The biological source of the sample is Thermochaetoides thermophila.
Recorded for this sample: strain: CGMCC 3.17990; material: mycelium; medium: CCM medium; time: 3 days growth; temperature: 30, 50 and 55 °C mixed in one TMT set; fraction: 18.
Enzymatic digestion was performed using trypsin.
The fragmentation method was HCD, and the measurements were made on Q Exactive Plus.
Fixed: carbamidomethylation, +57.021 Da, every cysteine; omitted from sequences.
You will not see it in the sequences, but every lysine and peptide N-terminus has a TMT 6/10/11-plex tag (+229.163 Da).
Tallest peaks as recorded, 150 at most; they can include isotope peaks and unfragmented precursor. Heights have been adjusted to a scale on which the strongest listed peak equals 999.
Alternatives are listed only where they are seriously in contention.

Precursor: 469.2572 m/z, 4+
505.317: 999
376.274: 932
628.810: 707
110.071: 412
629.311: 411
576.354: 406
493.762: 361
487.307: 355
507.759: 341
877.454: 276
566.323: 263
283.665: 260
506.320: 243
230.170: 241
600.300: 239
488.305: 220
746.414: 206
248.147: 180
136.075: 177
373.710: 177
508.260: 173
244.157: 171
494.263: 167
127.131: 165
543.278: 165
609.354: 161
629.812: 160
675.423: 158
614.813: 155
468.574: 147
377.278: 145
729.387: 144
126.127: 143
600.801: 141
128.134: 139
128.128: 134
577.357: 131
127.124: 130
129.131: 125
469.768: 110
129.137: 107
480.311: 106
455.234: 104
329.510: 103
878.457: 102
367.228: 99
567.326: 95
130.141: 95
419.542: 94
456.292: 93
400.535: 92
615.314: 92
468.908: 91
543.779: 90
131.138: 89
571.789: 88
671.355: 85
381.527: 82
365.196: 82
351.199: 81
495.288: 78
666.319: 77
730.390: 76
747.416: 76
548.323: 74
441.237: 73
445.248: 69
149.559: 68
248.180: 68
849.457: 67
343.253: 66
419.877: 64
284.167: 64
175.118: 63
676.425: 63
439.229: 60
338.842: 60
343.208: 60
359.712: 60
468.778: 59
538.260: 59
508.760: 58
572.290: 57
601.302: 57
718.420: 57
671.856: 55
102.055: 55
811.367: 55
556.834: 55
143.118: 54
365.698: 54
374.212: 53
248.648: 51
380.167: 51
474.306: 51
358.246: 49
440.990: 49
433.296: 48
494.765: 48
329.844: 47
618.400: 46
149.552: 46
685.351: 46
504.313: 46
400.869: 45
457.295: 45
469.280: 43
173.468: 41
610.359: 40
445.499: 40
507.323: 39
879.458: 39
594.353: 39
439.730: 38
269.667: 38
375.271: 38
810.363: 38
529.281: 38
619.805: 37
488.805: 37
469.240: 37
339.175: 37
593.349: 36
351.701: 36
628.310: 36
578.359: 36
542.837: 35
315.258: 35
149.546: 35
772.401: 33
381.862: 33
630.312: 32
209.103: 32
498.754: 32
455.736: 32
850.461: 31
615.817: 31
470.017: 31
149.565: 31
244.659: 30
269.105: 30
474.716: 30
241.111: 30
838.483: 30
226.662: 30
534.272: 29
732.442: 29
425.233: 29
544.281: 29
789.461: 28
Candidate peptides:
1. LHEHMHAGGGLEK - 0.99
Modified residues: only the fixed ones
Elemental formula: C76[13C]8H134N22[15N]2O22S
Calculated mass: 1873.0034 Da
Precursor mass error: -2.0 ppm
Bond coverage: 12 of 12
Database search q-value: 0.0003
Precursor neutral mass: 1873.000 Da
Explained peaks: 102.055 [imm. E]; 110.071 [imm. H]; 126.127 [reporter ion]; 127.124 [reporter ion]; 127.131 [reporter ion]; 128.128 [reporter ion]; 128.134 [reporter ion]; 129.131 [reporter ion]; 129.137 [reporter ion]; 130.141 [reporter ion]; 131.138 [reporter ion]; 209.103 [HA internal]; 230.170 [tag ion]; 241.111 [HM-28 internal]; 244.157 [y2-18^2]; 244.659 [y2-18^2 13C]; 269.105 [HM internal]; 315.258 [a1]; 338.842 [b6^3]; 339.175 [b6^3 13C]; 343.253 [b1]; 373.710 [b4^2]; 374.212 [b4^2 13C]; 376.274 [y1]; 377.278 [y1 13C]; 381.527 [b8^3]; 381.862 [b8^3 13C]; 400.535 [b9^3]; 400.869 [b9^3 13C]; 419.542 [b10^3]; 419.877 [b10^3 13C]; 439.229 [b5^2]; 439.730 [b5^2 13C]; 480.311 [b2]; 487.307 [y2-18]; 488.305 [y2-18 13C]; 498.754 [b6-18^2]; 505.317 [y2]; 506.320 [y2 13C]; 507.323 [y2 13C2]; 507.759 [b6^2]; 508.260 [b6^2 13C]; 508.760 [b6^2 13C2]; 534.272 [b7-18^2]; 543.278 [b7^2]; 543.779 [b7^2 13C]; 544.281 [b7^2 13C2]; 571.789 [b8^2]; 572.290 [b8^2 13C]; 600.300 [b9^2]; 600.801 [b9^2 13C]; 601.302 [b9^2 13C2]; 609.354 [b3]; 610.359 [b3 13C]; 618.400 [y3]; 619.805 [b10-18^2]; 628.810 [b10^2]; 629.311 [b10^2 13C]; 629.812 [b10^2 13C2]; 630.312 [b10^2 13C3]; 675.423 [y4]; 676.425 [y4 13C]; 685.351 [b11^2]; 718.420 [a4]; 732.442 [y5]; 746.414 [b4]; 747.416 [b4 13C]; 789.461 [y6]; 849.457 [a5]; 850.461 [a5 13C]; 877.454 [b5]; 878.457 [b5 13C]; 879.458 [b5 13C2]
Likely co-fragmented peptide: YCQEHLAPR, 3+, precursor 468.24. Ions: 175.118 [y1]; 343.208 [y3]; 456.292 [y4]; 593.349 [y5]; 810.363 [b4]